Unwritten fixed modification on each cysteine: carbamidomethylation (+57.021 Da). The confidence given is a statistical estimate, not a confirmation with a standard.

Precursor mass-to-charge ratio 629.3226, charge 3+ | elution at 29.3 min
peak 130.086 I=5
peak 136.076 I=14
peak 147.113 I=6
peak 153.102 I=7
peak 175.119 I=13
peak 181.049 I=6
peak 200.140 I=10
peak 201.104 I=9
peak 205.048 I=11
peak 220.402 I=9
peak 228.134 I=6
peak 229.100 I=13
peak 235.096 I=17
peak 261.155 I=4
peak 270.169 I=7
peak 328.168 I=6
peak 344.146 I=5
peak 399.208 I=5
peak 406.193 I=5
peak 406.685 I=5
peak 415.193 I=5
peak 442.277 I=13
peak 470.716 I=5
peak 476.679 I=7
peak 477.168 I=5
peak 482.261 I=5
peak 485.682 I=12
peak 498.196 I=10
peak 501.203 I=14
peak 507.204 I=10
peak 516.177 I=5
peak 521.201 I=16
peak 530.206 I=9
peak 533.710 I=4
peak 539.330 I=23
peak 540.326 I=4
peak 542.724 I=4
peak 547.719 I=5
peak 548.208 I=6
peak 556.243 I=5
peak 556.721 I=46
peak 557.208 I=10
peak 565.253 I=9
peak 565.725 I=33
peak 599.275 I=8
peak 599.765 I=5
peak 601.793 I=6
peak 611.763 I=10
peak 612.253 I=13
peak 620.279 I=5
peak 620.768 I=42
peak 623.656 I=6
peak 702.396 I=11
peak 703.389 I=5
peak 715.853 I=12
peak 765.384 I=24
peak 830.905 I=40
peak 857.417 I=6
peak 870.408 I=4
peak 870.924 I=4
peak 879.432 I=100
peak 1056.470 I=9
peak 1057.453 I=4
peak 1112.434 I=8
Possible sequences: {"KPMVVETFTEYPPLGR with a sodium ion in place of a proton (+21.982 Da); the site is not settled": 0.90}
From protein: Elongation factor 1-alpha (PF3D7_1357000, Q8I0P6) | Position in protein: 394-409 | Precursor neutral mass: 1884.946 Da
Peak labels:
immonium Y: 136.08
y1: 175.12
y5(2+): 270.17
int PMV: 328.17
y4: 442.28
y5: 539.33
y10(2+): 601.79
y6: 702.40
y12(2+): 715.85
y13(2+): 765.38
y14(2+): 830.91
y15-NH3(2+): 870.92
y15(2+): 879.43

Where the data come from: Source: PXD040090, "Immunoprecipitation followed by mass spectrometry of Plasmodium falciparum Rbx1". Biological source: Plasmodium falciparum 3D7. The sample: genotype: episomal PfRbx1-myc expression; treatment: Myc-Trap immunoprecipitation; extract: anti-Myc immunoprecipitate eluate. Proteins were proteolysed with trypsin. Which instrument and fragmentation? Q Exactive HF and HCD.